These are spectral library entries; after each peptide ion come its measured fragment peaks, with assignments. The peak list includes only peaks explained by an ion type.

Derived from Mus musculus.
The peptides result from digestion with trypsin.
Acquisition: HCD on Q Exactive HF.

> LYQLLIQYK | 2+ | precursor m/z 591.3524
101.071 374 Imm-Q
129.102 458 y1-H2O
130.086 264 y1-NH3
136.076 999 Imm-Y
147.113 476 y1
249.160 588 a2
277.154 161 b2
310.176 138 y2
355.234 137 internal-QLL
405.214 190 b3
421.209 129 y3-NH3
438.237 150 y3
551.319 209 y4
664.398 336 y5
777.490 328 y6
888.523 220 y7-NH3
905.551 225 y7
Conf.: secure

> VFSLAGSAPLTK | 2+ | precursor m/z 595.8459
120.081 999 Imm-F
129.103 465 y1-H2O
130.086 266 y1-NH3
147.113 418 y1
219.149 599 a2
247.144 300 b2
316.167 222 b3-H2O
458.300 440 y4
575.316 343 b6
673.391 609 y7
744.425 605 y8
944.544 497 y10
Conf.: secure